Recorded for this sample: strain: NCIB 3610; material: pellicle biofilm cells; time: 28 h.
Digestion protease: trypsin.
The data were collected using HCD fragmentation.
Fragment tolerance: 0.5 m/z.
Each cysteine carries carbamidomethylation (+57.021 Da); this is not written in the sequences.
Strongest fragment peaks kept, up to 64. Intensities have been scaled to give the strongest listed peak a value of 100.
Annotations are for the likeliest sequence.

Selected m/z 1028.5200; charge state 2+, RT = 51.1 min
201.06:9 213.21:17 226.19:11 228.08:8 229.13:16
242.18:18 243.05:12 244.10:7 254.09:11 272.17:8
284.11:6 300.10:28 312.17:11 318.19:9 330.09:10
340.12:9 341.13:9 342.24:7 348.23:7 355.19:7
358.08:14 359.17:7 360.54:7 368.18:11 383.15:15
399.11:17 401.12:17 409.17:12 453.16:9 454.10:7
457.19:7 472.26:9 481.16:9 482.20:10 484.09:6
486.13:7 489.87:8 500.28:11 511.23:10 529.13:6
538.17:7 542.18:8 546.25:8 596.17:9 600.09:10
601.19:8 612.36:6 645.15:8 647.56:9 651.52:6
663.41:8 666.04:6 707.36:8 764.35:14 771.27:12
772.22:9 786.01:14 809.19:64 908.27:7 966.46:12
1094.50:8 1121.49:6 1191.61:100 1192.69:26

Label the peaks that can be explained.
{"a3": 272.17, "b3": 300.10, "b4": 399.11, "y3": 409.17, "a5": 472.26, "b5-H2O": 482.20, "b5": 500.28, "y4": 538.17, "y11^2": 596.17, "b6-H2O": 645.15, "b6": 663.41, "b7 or y6": 764.35, "y8": 966.46, "y10": 1094.50, "y11": 1191.61, "y11+i": 1192.69}

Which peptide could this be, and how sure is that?
AVEVTYTTPGASDIIESFR
Est. probability: 99%

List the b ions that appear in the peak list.
b3, b4, b5 and b6.

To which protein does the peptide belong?
2-dehydro-3-deoxy-phosphogluconate aldolase (kdgA, P50846), residues 41 to 59.

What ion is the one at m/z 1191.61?
The ion y11 gives the peak at m/z 1191.61; it corresponds to the last 11 residues (PGASDIIESFR), charge 1+.

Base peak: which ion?
That's y11 at m/z 1191.61, in other words the last 11 residues (PGASDIIESFR), charge 1+.